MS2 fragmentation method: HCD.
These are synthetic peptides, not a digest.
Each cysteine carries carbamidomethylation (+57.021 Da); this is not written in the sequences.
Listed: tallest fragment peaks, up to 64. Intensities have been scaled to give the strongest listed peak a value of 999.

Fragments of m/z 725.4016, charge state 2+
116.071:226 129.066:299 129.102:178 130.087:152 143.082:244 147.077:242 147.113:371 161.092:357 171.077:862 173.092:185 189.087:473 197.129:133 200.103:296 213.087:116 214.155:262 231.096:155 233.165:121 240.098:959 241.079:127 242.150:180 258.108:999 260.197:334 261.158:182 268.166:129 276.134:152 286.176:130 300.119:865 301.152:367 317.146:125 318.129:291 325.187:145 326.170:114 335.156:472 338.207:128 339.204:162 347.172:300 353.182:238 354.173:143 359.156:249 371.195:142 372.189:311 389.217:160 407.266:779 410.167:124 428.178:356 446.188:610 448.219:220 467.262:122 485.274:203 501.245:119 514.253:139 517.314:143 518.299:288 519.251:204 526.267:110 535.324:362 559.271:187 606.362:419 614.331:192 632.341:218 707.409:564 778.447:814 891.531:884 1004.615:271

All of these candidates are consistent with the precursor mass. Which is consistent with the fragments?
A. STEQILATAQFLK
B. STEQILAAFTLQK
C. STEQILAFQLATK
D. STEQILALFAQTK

Candidate A.

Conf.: secure, 99%
Matched peaks:
y1-H2O	129.10
y1-NH3	130.09
y1	147.11
a2	161.09
b2-H2O	171.08
internal AT	173.09
b2	189.09
internal AQ	200.10
internal TE-H2O	213.09
internal QI-CO	214.16
internal TE	231.10
internal FL-CO	233.17
internal EQ-H2O	240.10
internal QI	242.15
internal EQ	258.11
y2	260.20
internal FL	261.16
internal LAT-H2O	268.17
internal QF	276.13
internal LAT	286.18
b3-H2O	300.12
internal TAQ	301.15
b3	318.13
internal AQF	347.17
internal EQI-H2O	353.18
internal TEQ	359.16
internal EQI	371.20
internal ATAQ	372.19
internal QFL	389.22
y3	407.27
b4-H2O	428.18
b4	446.19
internal TAQF	448.22
y4-H2O	517.31
y4-NH3	518.30
y4	535.32
b5	559.27
y5	606.36
y6	707.41
y7	778.45
y8	891.53
y9	1004.62